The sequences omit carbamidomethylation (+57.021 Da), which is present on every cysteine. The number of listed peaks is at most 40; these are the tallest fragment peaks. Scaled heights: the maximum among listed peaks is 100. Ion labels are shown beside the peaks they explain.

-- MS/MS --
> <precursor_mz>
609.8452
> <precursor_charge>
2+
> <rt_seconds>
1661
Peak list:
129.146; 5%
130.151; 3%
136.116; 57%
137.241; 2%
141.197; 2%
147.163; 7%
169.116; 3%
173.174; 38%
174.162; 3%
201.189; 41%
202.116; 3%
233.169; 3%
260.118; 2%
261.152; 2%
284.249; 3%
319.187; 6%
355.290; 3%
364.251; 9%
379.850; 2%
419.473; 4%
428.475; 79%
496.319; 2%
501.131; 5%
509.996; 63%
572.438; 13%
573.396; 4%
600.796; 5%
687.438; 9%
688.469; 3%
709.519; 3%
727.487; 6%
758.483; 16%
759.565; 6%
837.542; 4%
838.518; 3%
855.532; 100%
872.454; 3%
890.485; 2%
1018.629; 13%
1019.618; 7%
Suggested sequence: SIYPADGRVLK
Confidence in the match: possible, 60%
Measured neutral mass: 1217.676 Da

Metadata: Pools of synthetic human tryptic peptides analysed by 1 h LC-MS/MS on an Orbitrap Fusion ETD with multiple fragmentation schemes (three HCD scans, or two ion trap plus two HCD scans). The sample: run type: standard. MS2 fragmentation method: HCD. The sample consists of synthetic peptides.